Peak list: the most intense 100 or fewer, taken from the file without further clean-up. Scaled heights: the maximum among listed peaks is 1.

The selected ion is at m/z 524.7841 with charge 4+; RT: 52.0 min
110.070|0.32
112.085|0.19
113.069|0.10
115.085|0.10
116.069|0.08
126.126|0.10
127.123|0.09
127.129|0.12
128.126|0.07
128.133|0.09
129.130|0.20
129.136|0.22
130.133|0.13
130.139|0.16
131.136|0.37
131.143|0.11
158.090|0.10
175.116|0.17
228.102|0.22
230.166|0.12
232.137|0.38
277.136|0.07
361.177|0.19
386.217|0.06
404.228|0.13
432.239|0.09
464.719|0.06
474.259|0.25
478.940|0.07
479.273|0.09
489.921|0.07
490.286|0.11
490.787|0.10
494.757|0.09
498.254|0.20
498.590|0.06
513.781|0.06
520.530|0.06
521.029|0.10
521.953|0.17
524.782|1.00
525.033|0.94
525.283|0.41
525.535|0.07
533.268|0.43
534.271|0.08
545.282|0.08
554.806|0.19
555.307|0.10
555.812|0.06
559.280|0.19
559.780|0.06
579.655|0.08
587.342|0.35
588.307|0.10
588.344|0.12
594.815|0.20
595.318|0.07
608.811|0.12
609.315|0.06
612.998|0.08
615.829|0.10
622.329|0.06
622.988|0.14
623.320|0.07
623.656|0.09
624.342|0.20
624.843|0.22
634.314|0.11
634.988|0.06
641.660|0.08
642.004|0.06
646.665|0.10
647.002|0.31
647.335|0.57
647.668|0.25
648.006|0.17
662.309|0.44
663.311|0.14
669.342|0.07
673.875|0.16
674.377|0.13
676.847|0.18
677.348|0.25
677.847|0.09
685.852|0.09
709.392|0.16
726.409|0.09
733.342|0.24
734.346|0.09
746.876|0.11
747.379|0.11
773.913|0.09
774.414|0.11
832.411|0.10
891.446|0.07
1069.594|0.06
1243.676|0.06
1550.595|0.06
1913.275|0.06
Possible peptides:
  [TMT6plex]-SSEEAVREVHRLIEGR (0.99)
PTMs: a TMT 6/10/11-plex tag on the N-terminus
Chemical formula: C85[13C]4H151N28[15N]O29
Monoisotopic mass: 2095.1337 Da
Error: -12.6 ppm
Stretches of unproven order: S1-S2
Assignments: p^4+ (524.782) | p^4+ M+1 (525.033) | b4 (662.309) | b3 (533.268) | p^4+ M+2 (525.283) | y2 (232.137) | reporter (131.136) | y5 (587.342) | imm H (110.070) | b10^2+ (677.348) | y4 (474.259) | b5 (733.342) | reporter (129.136) | y10-NH3^2+ M+1 (624.843) | y10-NH3^2+ (624.342) | reporter (129.130) | y3 (361.177) | imm R-NH3 (112.085) | y9^2+ (554.806) | b8^2+ (559.280) | y1 (175.116) | y13^3+ (521.953) | y12-NH3^2+ (709.392) | reporter (130.139) | y11-NH3^2+ (673.875) | b4 M+1 (663.311) | reporter (130.133) | y11-NH3^2+ M+1 (674.377) | b2 (404.228) | reporter (127.129) | b9^2+ (608.811) | cleaved tag (230.166) | y5 M+1 (588.344) | reporter (131.143) | y8^2+ (490.286) | y13-NH3^2+ M+1 (774.414) | b11-NH3^2+ M+1 (747.379) | a4 (634.314) | b11-NH3^2+ (746.876) | y9^2+ M+1 (555.307) | y8^2+ M+1 (490.787) | reporter (126.126) | b6 (832.411) | y1-NH3 (158.090) | y12^3+ M+1 (479.273) | reporter (128.133) | b10^2+ M+1 (677.847) | y6-NH3 (726.409) | y7-NH3^2+ (432.239) | b5 M+1 (734.346) | y13-NH3^2+ (773.913) | b7^2+ (494.757) | reporter (127.123) | b3 M+1 (534.271) | y12^3+ (478.940) | reporter (128.126) | p^4+ M+3 (525.535) | b8^2+ M+1 (559.780) | b9^2+ M+1 (609.315) | p-NH3^4+ (520.530) | b2-H2O (386.217) | y9^2+ M+2 (555.812) | b14^3+ (622.329)

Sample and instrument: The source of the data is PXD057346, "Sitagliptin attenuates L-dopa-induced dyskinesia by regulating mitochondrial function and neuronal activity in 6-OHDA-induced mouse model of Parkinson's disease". Organism(s): Mus musculus. The study tests whether sitagliptin, an antidiabetic drug, reduces L-dopa-induced dyskinesia in a mouse model of Parkinson's disease made by unilateral 6-OHDA lesion. Lesioned mice received L-dopa with vehicle or with sitagliptin for 11 days, and striatal proteomes were compared by TMT 11-plex labelling with high-pH fractionation. Experimental condition: run type: fraction series; material: striatum; mixed conditions: vehicle + L-dopa and sitagliptin + L-dopa; fraction: fraction 03. The digestion used trypsin. Acquired on Orbitrap Exploris 240 with HCD.